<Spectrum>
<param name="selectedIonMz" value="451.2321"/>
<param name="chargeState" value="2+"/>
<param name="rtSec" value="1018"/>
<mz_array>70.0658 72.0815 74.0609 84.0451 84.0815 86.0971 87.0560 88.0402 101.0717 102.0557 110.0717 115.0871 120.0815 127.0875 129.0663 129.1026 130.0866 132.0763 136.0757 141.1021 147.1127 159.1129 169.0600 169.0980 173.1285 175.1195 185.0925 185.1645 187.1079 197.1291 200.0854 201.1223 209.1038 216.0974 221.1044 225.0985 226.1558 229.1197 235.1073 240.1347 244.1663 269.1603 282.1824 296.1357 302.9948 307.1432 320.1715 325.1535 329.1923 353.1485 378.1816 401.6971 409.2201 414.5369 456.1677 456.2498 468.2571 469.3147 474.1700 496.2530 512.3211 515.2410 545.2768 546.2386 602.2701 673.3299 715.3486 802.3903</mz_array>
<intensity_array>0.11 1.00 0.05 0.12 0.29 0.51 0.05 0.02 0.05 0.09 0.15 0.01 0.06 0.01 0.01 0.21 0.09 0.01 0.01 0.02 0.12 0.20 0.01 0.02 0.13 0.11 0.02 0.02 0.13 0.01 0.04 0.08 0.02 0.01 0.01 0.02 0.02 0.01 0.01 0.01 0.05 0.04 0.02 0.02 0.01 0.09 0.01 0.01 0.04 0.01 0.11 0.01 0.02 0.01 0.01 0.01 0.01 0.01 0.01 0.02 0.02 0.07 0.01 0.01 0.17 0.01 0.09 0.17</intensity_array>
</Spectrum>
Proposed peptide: VSLSHAC[Carbamidomethyl]K 99%
PTMs: carbamidomethylation on C7
Calculated monoisotopic mass: 900.4487 Da
Matched intensity: 75%
Backbone bonds with an ion: 7 of 7
Order taken from the database: none
Fragment annotation: 72.0815 = imm. V, 86.0971 = imm. L/I, 84.0815 = imm. K-17, 129.1026 = y1-18, 159.1129 = a2, 802.3903 = y7, 602.2701 = y5, 110.0717 = imm. H, 173.1285 = internal SL-28, 187.1079 = b2, 147.1127 = y1, 378.1816 = y3, 130.0866 = y1-17, 307.1432 = y2, 715.3486 = y6, 201.1223 = internal SL, 515.2410 = y4, 209.1038 = internal HA, 296.1357 = internal SHA, 282.1824 = b3-18, 409.2201 = internal LSHA, 225.0985 = internal SH, 169.0980 = b2-18, 401.6971 = y7^2, 456.1677 = internal SHAC[Carbamidomethyl]

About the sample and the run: The sample was taken from Homo sapiens. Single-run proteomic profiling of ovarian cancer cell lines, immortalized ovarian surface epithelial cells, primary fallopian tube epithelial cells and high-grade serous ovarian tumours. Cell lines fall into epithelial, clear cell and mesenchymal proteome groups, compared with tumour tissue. Sample conditions: material: cell line; strain: OVSAHO. Peptides were generated by digestion with trypsin. Fragmentation = HCD.